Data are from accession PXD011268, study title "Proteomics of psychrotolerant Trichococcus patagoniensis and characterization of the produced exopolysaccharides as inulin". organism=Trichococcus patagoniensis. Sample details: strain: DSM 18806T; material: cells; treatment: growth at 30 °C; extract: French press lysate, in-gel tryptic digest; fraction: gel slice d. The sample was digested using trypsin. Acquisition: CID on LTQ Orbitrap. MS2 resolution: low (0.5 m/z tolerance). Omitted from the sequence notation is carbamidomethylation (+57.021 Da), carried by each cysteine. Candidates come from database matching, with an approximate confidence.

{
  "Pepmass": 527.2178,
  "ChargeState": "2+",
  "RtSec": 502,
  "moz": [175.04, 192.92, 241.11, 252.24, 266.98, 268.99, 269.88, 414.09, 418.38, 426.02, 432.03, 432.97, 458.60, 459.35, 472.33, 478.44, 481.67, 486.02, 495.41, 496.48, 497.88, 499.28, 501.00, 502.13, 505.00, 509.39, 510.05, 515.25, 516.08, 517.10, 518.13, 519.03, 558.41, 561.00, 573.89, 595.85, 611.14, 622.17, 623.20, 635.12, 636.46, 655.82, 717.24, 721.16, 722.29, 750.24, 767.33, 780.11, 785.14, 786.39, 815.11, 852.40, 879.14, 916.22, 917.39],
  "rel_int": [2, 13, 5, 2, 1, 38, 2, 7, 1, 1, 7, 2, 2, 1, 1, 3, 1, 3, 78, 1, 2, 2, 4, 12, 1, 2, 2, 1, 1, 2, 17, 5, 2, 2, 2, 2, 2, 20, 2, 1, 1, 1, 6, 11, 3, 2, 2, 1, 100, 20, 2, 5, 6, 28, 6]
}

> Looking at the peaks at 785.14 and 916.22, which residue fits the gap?
The observed gap, 131.08, agrees with the residue mass of methionine (M), 131.04.

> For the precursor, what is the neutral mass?
Take the m/z, subtract 1.00728, multiply what remains by 2, and you get 1052.421 Da.

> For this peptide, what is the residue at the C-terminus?
Arginine [R].

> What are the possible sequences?
HMYGM[+15.9949]NER 99%

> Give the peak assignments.
241.11 a2, 268.99 b2, 414.09 b3-H2O, 432.03 b3, 432.97 b3 isotope, 458.60 y7^2+, 518.13 parent-H2O^2+, 622.17 y5, 623.20 y5 isotope, 785.14 y6, 879.14 b7, 916.22 y7, 917.39 y7 isotope